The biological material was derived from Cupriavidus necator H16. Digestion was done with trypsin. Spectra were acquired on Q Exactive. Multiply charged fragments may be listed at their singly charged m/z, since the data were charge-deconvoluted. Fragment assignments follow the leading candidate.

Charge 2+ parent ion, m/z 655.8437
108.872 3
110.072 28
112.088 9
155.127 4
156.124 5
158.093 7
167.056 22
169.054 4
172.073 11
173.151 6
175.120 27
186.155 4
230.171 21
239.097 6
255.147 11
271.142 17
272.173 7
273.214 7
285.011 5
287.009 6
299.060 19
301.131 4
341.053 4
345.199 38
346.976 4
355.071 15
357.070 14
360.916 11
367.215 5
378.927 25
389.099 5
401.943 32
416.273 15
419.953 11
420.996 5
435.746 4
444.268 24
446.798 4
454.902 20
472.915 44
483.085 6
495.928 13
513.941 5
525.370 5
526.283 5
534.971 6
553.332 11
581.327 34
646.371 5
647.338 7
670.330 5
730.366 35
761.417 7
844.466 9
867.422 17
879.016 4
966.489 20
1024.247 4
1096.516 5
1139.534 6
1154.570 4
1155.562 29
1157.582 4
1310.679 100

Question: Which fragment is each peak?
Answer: 175.120 y1 +R, 730.366 y6, 867.422 y7 +H, 966.489 y8 +V, 345.199 b1 +[TMT6plex]-D, 444.268 b2 +V, 581.327 b3 +H, 158.093 y1-NH3, 761.417 b5-H2O, 416.273 a2, 553.332 a3, 647.338 precursor-NH3++, 1310.679 precursor, 110.072 immonium H, 112.088 immonium R-NH3, 230.171 tag ion

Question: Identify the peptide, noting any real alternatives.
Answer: [TMT6plex]-DVHPTHYGR
Certainty: 0.90

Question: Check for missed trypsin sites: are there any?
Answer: The peptide contains none.

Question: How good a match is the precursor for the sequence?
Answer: Against the calculated m/z of 655.8438, the error is -0.1 ppm.

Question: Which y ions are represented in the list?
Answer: y1, y6, y7 and y8.

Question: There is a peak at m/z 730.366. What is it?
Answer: Ion y6 is the peak at m/z 730.366: the last 6 residues (PTHYGR), charge 1+.